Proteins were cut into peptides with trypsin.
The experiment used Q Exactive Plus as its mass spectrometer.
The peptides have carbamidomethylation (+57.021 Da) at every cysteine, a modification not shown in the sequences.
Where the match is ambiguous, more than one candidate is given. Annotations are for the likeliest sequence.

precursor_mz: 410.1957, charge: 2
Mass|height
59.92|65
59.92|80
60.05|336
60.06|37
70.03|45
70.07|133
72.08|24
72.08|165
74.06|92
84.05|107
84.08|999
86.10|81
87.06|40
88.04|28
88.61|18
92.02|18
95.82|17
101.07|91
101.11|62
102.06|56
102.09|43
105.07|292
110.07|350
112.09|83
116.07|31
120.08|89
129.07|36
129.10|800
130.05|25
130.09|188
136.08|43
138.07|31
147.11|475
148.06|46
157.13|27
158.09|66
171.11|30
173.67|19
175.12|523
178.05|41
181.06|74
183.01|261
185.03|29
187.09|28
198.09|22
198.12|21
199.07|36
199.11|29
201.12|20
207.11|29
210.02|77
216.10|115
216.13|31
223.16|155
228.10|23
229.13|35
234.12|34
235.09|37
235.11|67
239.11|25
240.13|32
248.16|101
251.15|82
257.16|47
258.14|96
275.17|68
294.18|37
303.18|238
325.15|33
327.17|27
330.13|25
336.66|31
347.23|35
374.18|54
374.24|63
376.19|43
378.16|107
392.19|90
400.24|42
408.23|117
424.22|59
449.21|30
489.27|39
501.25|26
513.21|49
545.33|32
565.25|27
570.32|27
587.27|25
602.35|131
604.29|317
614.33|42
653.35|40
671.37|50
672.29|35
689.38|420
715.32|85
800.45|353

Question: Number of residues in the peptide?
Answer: 7 amino acid residues.

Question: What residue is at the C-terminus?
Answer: K (lysine).

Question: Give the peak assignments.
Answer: 147.11 -> y1, 275.17 -> y2, 374.24 -> y3, 489.27 -> y4, 604.29 -> y5, 216.10 -> b2, 129.10 -> y1-H2O, 130.09 -> y1-NH3, 257.16 -> y2-H2O, 258.14 -> y2-NH3, 587.27 -> y5-NH3, 715.32 -> y6-NH3, 198.09 -> b2-H2O, 199.07 -> b2-NH3, 60.05 -> a1, 330.13 -> internal DDV, 72.08 -> immonium V, 84.05 -> immonium Q-NH3, 84.08 -> immonium K-NH3, 88.04 -> immonium D, 101.07 -> immonium Q, 101.11 -> immonium K

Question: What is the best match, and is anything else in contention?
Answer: SQDDVQK [0.98]
Probable co-eluting peptide: KSGPTVTK, charge 2, m/z 409.24; its peaks: 216.13 -> b2, 248.16 -> y2, 347.23 -> y3, 545.33 -> y5, 570.32 -> b6, 602.35 -> y6, 671.37 -> b7, 689.38 -> y7